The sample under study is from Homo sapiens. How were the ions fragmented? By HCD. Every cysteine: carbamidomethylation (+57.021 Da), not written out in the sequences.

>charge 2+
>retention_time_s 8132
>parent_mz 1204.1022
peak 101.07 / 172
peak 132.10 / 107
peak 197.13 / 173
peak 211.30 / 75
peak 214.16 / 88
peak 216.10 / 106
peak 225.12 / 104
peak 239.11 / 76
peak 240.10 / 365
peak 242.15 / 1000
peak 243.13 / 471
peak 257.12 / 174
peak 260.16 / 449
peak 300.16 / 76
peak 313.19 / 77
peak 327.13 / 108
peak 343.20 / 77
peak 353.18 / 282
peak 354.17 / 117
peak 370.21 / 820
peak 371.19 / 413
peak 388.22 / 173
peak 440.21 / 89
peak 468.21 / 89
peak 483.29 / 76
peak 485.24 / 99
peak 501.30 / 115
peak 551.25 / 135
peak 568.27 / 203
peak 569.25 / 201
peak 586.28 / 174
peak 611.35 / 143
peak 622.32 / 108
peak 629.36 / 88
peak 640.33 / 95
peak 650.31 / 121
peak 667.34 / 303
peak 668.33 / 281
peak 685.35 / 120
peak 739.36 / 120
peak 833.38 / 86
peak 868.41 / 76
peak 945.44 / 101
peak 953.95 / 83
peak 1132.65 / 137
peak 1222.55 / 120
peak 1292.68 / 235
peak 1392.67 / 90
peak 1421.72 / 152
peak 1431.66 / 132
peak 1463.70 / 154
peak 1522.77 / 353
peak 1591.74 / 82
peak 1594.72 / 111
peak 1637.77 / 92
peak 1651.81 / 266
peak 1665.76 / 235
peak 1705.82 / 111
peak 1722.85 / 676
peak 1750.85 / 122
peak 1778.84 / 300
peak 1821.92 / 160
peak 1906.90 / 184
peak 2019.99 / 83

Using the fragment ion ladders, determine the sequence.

The neutral mass of the precursor (m/z 1204.1022, 2+) is 2406.190 Da.

y series, read from the C-terminus, starting from water plus a proton (19.018):
y1 132.10: +113.08 = L/I
y2 260.16: +128.06 = Q
y3 388.22: +128.06 = Q
y4 501.30: +113.08 = L/I
y5 629.36: +128.06 = Q
y 1132.65: +503.29 = a gap, not read here
y 1292.68: +160.03 = C(+57.02)
y 1421.72: +129.04 = E
y 1522.77: +101.05 = T
y 1651.81: +129.04 = E
y 1722.85: +71.04 = A
y 1821.92: +99.07 = V
Step from the last y ion to MH+: 585.28 = a gap, not read here

The b series is read from the N-terminus and starts from a proton (1.007):
b 242.15: +241.14 = possibly L/I + Q
b 371.19: +129.04 = E
b 485.24: +114.05 = N
b 586.28: +101.04 = T
b 685.35: +99.07 = V
b 1431.66: +746.31 = a gap, not read here
b 1594.72: +163.06 = Y
b 1665.76: +71.04 = A
b 1778.84: +113.08 = L/I
b 1906.90: +128.06 = Q
b 2019.99: +113.09 = L/I
The gap from the last b ion to the whole peptide (MH+, less water) is 369.20, which corresponds to a gap, not read here

From b 1431.66, y 1132.65 and the neutral mass: 156.11 = R

From these steps alone: {241.14}ENTVAETECRYALQLQQL. Leu and Ile weigh the same, so both are written L.

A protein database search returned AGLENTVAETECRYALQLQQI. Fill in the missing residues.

241.14 Da is AGL, whose residues add up to 241.143.
Total: 2406.185 Da calculated, 2406.190 Da from the precursor.

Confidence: 0.99
Labelled peaks: 101.07 -> a2, 132.10 -> y1, 214.16 -> a3, 216.10 -> int. NT, 242.15 -> b3, 243.13 -> y2-NH3, 257.12 -> int. QQ, 260.16 -> y2, 300.16 -> int. GLE, 313.19 -> int. ALQ, 343.20 -> a4, 353.18 -> b4-H2O, 370.21 -> y3-H2O, 371.19 -> b4, 388.22 -> y3, 468.21 -> b5-NH3, 483.29 -> y4-H2O, 485.24 -> b5, 501.30 -> y4, 568.27 -> b6-H2O, 569.25 -> b6-NH3, 586.28 -> b6, 629.36 -> y5, 667.34 -> b7-H2O, 668.33 -> b7-NH3, 685.35 -> b7, 739.36 -> b8-NH3, 833.38 -> b15^2+, 868.41 -> b9-NH3, 945.44 -> b17-NH3^2+, 953.95 -> b17^2+, 1132.65 -> y9, 1292.68 -> y10, 1421.72 -> y11, 1431.66 -> b13, 1522.77 -> y12, 1594.72 -> b14, 1637.77 -> a15, 1651.81 -> y13, 1665.76 -> b15, 1705.82 -> y14-NH3, 1722.85 -> y14, 1750.85 -> a16, 1778.84 -> b16, 1821.92 -> y15, 1906.90 -> b17, 2019.99 -> b18